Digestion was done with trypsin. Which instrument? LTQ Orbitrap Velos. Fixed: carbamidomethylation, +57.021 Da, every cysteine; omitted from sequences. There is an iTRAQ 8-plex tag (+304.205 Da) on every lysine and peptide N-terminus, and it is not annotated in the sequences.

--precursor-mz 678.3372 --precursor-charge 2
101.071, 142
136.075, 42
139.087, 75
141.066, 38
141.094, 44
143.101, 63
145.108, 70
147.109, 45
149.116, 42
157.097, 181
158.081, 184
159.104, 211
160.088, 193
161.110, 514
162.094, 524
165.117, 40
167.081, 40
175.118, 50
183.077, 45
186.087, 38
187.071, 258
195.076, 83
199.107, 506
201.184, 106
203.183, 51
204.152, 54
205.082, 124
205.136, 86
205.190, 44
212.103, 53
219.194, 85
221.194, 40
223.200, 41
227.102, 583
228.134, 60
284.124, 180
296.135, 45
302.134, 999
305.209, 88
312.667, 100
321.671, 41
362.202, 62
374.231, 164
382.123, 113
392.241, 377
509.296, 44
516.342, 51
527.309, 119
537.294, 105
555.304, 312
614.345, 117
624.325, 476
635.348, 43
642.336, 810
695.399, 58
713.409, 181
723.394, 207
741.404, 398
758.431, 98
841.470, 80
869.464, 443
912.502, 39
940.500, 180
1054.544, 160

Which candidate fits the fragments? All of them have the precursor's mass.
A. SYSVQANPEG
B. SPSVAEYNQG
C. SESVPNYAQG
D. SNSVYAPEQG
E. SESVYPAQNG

A. How many b and y ions does each candidate match? 9 for A, 1 for B, 1 for C, 1 for D and 1 for E.

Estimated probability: 0.99
Peak annotations: immonium Q 101.071; immonium Y 136.075; internal AN 186.087; y2-H2O 187.071; internal PE-CO 199.107; y2 205.082; internal NP 212.103; internal PE 227.102; internal VQ 228.134; y3-H2O 284.124; y3 302.134; cleaved tag 305.209; b1 392.241; a2 527.309; b2-H2O 537.294; b2 555.304; a3 614.345; b3-H2O 624.325; b3 642.336; a4 713.409; b4-H2O 723.394; b4 741.404; a5 841.470; b5 869.464; a6 912.502; b6 940.500; b7 1054.544